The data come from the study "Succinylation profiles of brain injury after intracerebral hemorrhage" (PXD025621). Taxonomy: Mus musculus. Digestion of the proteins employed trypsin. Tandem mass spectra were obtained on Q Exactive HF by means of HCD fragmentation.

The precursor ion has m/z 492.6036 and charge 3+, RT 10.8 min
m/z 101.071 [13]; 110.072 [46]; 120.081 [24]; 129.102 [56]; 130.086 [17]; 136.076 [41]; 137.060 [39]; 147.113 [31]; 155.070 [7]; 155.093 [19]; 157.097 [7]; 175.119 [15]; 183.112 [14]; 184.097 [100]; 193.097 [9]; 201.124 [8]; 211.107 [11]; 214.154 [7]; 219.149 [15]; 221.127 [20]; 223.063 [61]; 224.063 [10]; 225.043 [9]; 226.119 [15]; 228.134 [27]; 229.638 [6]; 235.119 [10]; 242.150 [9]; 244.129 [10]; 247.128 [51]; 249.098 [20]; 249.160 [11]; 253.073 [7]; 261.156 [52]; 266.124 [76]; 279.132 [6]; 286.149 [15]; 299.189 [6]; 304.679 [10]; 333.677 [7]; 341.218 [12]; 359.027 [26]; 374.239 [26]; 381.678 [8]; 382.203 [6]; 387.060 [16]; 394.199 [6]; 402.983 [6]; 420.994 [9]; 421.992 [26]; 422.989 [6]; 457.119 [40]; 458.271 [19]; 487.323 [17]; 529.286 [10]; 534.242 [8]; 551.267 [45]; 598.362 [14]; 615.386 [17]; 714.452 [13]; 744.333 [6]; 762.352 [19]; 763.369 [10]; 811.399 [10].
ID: HQPGGGK(succ)VQIINK
Certainty: 99%
Formula: C64H106N20O20; Calculated mass: 1474.7892 Da; Explained intensity: 36%; Backbone bonds with an ion: 8 of 12; From protein: Microtubule-associated protein tau (Mapt, P10637); Protein positions: 560-572; Organism: Mus musculus; Measured neutral mass: 1474.789 Da
Fragment ions: {"101.071": "immonium Q", "110.072": "immonium H", "129.102": "y1-H2O", "130.086": "y1-NH3", "147.113": "y1", "244.129": "y2-NH3", "249.098": "b2-NH3", "261.156": "y2", "266.124": "b2", "341.218": "int VQI", "374.239": "y3", "381.678": "b7^2", "487.323": "y4", "534.242": "b6", "598.362": "y5-NH3", "615.386": "y5", "714.452": "y6", "744.333": "b7-H2O", "762.352": "b7"}